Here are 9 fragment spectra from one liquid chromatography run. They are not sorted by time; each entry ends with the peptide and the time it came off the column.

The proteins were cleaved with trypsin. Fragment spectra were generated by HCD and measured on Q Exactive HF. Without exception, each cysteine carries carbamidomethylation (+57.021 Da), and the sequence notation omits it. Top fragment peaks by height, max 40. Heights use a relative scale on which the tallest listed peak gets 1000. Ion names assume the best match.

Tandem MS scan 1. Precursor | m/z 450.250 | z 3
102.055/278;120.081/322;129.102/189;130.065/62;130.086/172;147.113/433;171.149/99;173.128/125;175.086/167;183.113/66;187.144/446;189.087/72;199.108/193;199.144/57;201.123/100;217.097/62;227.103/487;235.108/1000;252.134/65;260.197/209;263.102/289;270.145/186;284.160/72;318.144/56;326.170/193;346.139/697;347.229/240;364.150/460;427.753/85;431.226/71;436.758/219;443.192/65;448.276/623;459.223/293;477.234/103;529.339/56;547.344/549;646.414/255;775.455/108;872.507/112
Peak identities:
imm E	102.055
imm F	120.081
y1-H2O	129.102
y1-NH3	130.086
y1	147.113
VV-CO internal	171.149
VT-CO internal	173.128
VT-H2O internal	183.113
TS internal	189.087
PE-CO internal	199.108
VV internal	199.144
VT internal	201.123
PE internal	227.103
a2	235.108
y2	260.197
b2	263.102
PEV internal	326.170
b3-H2O	346.139
y3	347.229
b3	364.150
y8-H2O 2+	427.753
y8 2+	436.758
y4	448.276
b4-H2O	459.223
b4	477.234
y5-H2O	529.339
y5	547.344
y6	646.414
y7	775.455
y8	872.507
Candidate peptides:
  DFTIPEVVTSIK	near certain
Retention time: 50.0 min

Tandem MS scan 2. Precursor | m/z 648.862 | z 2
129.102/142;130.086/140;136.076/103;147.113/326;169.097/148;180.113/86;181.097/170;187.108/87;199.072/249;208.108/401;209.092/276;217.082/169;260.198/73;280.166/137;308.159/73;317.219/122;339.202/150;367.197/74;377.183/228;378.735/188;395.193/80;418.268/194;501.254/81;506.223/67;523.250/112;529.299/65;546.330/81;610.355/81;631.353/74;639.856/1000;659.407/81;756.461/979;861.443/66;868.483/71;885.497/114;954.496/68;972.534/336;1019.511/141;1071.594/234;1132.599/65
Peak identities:
y1-H2O	129.102
y1-NH3	130.086
y1	147.113
VS-H2O internal	169.097
VS internal	187.108
SE-H2O internal	199.072
b2-H2O	208.108
b2-NH3	209.092
SE internal	217.082
y2	260.198
b3-NH3	308.159
y3	317.219
PLQ internal	339.202
y7 2+	378.735
b4-NH3	395.193
y4	418.268
b5-H2O	523.250
y5-NH3	529.299
y5	546.330
PLQTGI internal	610.355
prec-H2O 2+	639.856
y6	659.407
y7	756.461
b8-H2O	861.443
y8-NH3	868.483
y8	885.497
y9	972.534
b10-H2O	1019.511
y10	1071.594
b11-H2O	1132.599
Candidate peptides:
  QPVSEPLQTGIK	near certain
Retention time: 26.0 min

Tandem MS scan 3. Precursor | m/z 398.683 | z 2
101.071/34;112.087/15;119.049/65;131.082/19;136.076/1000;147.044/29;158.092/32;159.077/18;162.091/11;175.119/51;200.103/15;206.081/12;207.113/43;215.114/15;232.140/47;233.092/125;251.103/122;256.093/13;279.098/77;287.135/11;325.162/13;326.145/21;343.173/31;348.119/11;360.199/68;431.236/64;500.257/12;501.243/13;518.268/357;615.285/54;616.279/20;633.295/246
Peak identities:
imm Q	101.071
imm R-NH3	112.087
SA-CO internal	131.082
imm Y	136.076
y1-NH3	158.092
SA internal	159.077
y1	175.119
AQ internal	200.103
y2-NH3	215.114
y2	232.140
a2	251.103
b2	279.098
SAQ internal	287.135
y3-NH3	343.173
b3-H2O	348.119
y3	360.199
y4	431.236
y5-H2O	500.257
y5-NH3	501.243
y5	518.268
y6-H2O	615.285
y6	633.295
Candidate peptides:
  YDSAQGR	near certain
Retention time: 8.2 min

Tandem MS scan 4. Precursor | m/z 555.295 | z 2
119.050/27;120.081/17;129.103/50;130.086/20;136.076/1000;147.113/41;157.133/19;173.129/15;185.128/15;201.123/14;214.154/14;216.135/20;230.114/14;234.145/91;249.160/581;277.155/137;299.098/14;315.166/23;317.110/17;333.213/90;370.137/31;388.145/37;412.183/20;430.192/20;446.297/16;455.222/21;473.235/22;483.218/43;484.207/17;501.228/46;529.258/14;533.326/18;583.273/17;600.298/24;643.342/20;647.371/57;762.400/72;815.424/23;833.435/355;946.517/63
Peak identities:
y1-H2O	129.103
y1-NH3	130.086
imm Y	136.076
y1	147.113
LA-CO internal	157.133
SL-CO internal	173.129
LA internal	185.128
SL internal	201.123
y2-H2O	216.135
y2	234.145
a2	249.160
b2	277.155
DNS-H2O internal	299.098
NSL internal	315.166
DNS internal	317.110
y3	333.213
ADNS internal	388.145
DNSL internal	430.192
y4	446.297
y5	533.326
y6	647.371
y7	762.400
y8-H2O	815.424
y8	833.435
y9	946.517
Candidate peptides:
  YLADNSLVSK	near certain
Retention time: 25.6 min

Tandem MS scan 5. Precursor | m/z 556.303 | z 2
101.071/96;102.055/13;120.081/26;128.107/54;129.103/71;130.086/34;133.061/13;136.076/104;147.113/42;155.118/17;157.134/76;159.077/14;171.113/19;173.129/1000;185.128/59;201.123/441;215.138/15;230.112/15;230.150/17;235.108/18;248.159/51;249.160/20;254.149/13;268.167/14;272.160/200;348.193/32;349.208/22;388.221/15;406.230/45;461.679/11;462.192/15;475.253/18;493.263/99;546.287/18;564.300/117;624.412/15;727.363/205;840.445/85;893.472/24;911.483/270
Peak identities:
y1-H2O	129.103
y1-NH3	130.086
imm Y	136.076
y1	147.113
AL-CO internal	157.134
AS internal	159.077
VA internal	171.113
a2	173.129
AL internal	185.128
b2	201.123
y2-H2O	230.150
YA internal	235.108
y2	248.159
b3-H2O	254.149
b3	272.160
ALY internal	348.193
y3	349.208
y4-H2O	388.221
y4	406.230
y5-H2O	475.253
y5	493.263
y6-H2O	546.287
y6	564.300
y7	727.363
y8	840.445
y9-H2O	893.472
y9	911.483
Candidate peptides:
  TVALYASGTTK	near certain
Retention time: 21.3 min

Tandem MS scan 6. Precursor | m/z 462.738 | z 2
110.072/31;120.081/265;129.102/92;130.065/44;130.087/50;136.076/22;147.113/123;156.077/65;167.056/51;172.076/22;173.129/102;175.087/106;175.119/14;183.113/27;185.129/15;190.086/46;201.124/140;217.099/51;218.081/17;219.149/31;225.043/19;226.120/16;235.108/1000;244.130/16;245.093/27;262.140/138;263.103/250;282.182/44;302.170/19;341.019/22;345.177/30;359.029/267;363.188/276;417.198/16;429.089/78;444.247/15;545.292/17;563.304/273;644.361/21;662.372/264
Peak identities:
imm F	120.081
y1-H2O	129.102
y1-NH3	130.087
y1	147.113
VT-CO internal	173.129
VT-H2O internal	183.113
VT internal	201.124
a2	235.108
y2-H2O	244.130
b2-H2O	245.093
y2	262.140
b2	263.103
TVT internal	302.170
y3-H2O	345.177
y3	363.188
TVTD internal	417.198
y4-H2O	444.247
y5-H2O	545.292
y5	563.304
y6-H2O	644.361
y6	662.372
Candidate peptides:
  DFVTVTDK	near certain
Retention time: 25.5 min

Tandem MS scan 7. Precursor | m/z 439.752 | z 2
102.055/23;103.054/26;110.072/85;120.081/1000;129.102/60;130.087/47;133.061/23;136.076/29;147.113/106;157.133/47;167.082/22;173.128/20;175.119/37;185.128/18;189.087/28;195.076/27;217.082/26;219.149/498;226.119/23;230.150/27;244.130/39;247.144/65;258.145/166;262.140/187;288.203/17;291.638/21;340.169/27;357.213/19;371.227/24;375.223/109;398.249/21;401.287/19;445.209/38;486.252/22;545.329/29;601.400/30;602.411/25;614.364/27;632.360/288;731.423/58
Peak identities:
imm F	120.081
y1-H2O	129.102
y1-NH3	130.087
y1	147.113
a2	219.149
y2-H2O	244.130
b2	247.144
SGI internal	258.145
y2	262.140
y3-H2O	357.213
SGII internal	371.227
y3	375.223
y5	545.329
y6	632.360
y7	731.423
Candidate peptides:
  FVSGIIDK	near certain
Retention time: 28.0 min

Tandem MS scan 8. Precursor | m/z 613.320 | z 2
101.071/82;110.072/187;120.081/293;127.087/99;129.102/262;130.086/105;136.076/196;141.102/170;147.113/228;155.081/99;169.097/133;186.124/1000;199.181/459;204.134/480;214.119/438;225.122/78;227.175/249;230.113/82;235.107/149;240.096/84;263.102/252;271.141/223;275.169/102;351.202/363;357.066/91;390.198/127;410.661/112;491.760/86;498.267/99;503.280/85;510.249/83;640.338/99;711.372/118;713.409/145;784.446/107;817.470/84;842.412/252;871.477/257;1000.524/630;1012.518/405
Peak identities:
imm H	110.072
y1-H2O	129.102
y1-NH3	130.086
y1	147.113
a2	186.124
y2	204.134
b2	214.119
b3	271.141
y3	275.169
y4	390.198
y5	503.280
y6	640.338
y7	711.372
y8	842.412
y10	1012.518
Candidate peptides:
  NVGIMAHIDAGK	near certain
Retention time: 28.5 min

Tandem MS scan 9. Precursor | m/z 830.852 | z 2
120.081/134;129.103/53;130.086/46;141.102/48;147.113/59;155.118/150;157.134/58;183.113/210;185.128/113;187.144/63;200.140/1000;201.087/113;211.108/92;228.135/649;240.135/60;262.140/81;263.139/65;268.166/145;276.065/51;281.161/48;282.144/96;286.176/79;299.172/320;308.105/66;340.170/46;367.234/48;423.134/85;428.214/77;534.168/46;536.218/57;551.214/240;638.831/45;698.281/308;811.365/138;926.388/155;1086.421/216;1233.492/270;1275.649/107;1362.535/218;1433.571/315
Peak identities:
imm F	120.081
y1-H2O	129.103
y1-NH3	130.086
y1	147.113
LA-CO internal	157.134
LA internal	185.128
a2	200.140
AE internal	201.087
b2-NH3	211.108
b2	228.135
y2	262.140
CD internal	276.065
b3-H2O	281.161
b3-NH3	282.144
b3	299.172
FC internal	308.105
FCD internal	423.134
b4	428.214
FCDI internal	536.218
y4	551.214
y5	698.281
y6	811.365
y7	926.388
y8	1086.421
y9	1233.492
y10	1362.535
y11	1433.571
Candidate peptides:
  NLAEFCDIFCEDK	near certain
Retention time: 49.9 min